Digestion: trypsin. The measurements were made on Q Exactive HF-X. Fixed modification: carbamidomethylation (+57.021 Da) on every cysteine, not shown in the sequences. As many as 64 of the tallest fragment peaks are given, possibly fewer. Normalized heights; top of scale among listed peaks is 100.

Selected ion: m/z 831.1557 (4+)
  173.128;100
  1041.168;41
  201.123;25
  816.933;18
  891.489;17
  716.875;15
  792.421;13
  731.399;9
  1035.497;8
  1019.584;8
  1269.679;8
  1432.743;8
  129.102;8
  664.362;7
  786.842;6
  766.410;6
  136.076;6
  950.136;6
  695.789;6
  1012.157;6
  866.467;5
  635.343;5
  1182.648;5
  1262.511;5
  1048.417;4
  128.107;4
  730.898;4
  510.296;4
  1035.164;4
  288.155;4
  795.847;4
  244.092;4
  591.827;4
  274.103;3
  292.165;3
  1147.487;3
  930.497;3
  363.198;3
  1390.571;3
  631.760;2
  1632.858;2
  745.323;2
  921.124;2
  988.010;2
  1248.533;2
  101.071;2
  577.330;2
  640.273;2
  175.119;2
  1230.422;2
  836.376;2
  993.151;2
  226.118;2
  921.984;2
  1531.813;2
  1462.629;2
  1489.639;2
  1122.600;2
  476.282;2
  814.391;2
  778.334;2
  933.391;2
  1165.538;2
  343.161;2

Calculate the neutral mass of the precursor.
3320.594 Da, found by subtracting 1.00728 from the m/z and multiplying the difference by 4.

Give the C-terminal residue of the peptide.
R = arginine.

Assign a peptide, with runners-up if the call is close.
SISGESGERTEDVDQVTVYSYKVQSTITSR
Assignment confidence: 0.99
Alternative assignments: nothing close

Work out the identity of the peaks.
y1 = 175.119; y3 = 363.198; y4 = 476.282; y5 = 577.330; y6 = 664.362; y7 = 792.421; y8 = 891.489; y9 = 1019.584; y9^2 = 510.296; y10 = 1182.648; y10^2 = 591.827; y11 = 1269.679; y11^2 = 635.343; y12 = 1432.743; y12^2 = 716.875; y13 = 1531.813; y13^2 = 766.410; y14 = 1632.858; y14^2 = 816.933; y15^2 = 866.467; y16^2 = 930.497; y17^2 = 988.010; y24^3 = 921.124; y25^3 = 950.136; y26^3 = 993.151; y27^3 = 1012.157; y28^3 = 1041.168; b2 = 201.123; b3 = 288.155; b12 = 1248.533; b14 = 1462.629; b15^2 = 795.847; y16-NH3^2 = 921.984; b15-H2O^2 = 786.842; b16-H2O^2 = 836.376; a2 = 173.128; int(DQ) = 244.092; int(SGE) = 274.103; int(YK) = 292.165; int(VDQ) = 343.161; imm(Q) = 101.071; imm(Y) = 136.076

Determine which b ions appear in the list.
b2, b3, b12, b14 and b15.

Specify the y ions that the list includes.
y1, y3, y4, y5, y6, y7, y8, y9, y10, y11, y12, y13, y14, y15, y16, y17, y24, y25, y26, y27 and y28.

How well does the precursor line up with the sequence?
Theoretical m/z = 831.1575, thus error = -2.1 ppm.